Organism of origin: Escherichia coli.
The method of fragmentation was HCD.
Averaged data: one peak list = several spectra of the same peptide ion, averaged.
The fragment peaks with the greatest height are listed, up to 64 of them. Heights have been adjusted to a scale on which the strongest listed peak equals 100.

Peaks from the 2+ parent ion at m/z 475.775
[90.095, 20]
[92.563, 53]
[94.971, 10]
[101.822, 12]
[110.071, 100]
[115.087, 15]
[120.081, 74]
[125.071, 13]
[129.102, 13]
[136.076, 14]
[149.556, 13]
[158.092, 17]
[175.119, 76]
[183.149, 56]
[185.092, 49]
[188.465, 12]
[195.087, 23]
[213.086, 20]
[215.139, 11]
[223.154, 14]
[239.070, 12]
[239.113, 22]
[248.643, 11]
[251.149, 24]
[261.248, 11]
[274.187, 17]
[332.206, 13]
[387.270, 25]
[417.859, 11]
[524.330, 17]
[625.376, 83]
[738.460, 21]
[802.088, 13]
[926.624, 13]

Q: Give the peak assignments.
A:
110.071,imm H
625.376,y5
175.119,y1
185.092,a2
387.270,y3
251.149,HL internal
239.113,TH internal
738.460,y6
213.086,b2
158.092,y1-NH3
524.330,y4
274.187,y2
223.154,HL-CO internal
215.139,LT internal

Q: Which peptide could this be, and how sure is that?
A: DPLTHLVR, very high, 99%

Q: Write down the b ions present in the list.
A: b2.

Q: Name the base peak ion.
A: m/z 110.071 is labelled imm H, which refers to the immonium ion of histidine.

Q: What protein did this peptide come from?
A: Chemotaxis protein CheA (cheA, P07363), residues 372 to 379.

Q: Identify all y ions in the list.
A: y1, y2, y3, y4, y5 and y6.